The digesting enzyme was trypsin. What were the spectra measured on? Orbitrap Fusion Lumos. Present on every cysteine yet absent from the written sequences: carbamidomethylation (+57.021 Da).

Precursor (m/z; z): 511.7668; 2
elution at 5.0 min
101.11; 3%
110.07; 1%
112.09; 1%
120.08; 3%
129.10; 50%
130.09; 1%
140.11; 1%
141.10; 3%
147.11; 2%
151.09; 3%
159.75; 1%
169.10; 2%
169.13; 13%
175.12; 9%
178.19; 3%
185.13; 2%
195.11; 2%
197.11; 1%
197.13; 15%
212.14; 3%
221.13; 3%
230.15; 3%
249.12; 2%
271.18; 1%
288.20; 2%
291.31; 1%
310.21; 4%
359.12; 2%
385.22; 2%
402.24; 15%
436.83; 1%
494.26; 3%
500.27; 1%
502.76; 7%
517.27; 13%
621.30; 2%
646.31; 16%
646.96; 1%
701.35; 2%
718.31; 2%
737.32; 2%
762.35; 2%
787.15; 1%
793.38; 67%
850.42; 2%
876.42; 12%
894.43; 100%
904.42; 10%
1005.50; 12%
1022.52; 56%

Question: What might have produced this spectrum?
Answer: KTFEDNIR
Posterior probability: 0.99

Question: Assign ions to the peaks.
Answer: y1 175.12, y2 288.20, y3 402.24, y4 517.27, y5 646.31, y6 793.38, y7 894.43, b2 230.15, y2-NH3 271.18, y3-NH3 385.22, y7-H2O 876.42, b2-H2O 212.14, b6-NH3 718.31, a1 101.11, parent-H2O++ 502.76, parent 1022.52, internal-TF-CO 221.13, internal-TF 249.12, imm R-NH3 112.09, imm F 120.08

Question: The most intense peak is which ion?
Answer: Identity of m/z 894.43: y7 - the last 7 residues (TFEDNIR), charge 1+.

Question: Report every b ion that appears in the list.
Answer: b2.